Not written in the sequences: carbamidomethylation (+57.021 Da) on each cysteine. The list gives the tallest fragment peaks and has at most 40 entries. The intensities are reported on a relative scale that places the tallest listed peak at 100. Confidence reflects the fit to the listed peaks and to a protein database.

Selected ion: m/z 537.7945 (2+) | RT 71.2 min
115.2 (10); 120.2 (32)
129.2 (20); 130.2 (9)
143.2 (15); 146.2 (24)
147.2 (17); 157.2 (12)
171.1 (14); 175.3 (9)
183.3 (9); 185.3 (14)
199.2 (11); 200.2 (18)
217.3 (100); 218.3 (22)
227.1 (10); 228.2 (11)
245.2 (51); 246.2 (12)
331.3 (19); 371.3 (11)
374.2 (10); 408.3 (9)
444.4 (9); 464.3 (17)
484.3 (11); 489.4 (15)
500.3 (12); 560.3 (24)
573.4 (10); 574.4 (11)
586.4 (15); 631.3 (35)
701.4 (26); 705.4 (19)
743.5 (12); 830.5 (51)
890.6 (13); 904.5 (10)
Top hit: [+26.0157]-FAEDAALLAK (85%)
Modified residues: an acetaldehyde adduct on the N-terminus; Calculated monoisotopic mass: 1073.5757 Da; Mass error: -1.2 ppm
Peak assignments:
mz,ion
120.2,imm(F)
129.2,y1-H2O
146.2,a1
147.2,y1
200.2,y2-H2O
217.3,a2
227.1,b2-H2O
245.2,b2
331.3,y3
374.2,b3
444.4,y4
489.4,b4
560.3,b5
586.4,y6
631.3,b6
701.4,y7
830.5,y8

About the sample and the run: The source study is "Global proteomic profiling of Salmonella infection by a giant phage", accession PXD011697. Sample details: organism: Salmonella enterica serovar Typhimurium; material: cells; medium: M9CA medium with glucose. Proteins were cut into peptides with trypsin. Note that the instrument was Orbitrap Fusion Lumos. Expect fragment mass errors of up to 0.5 m/z.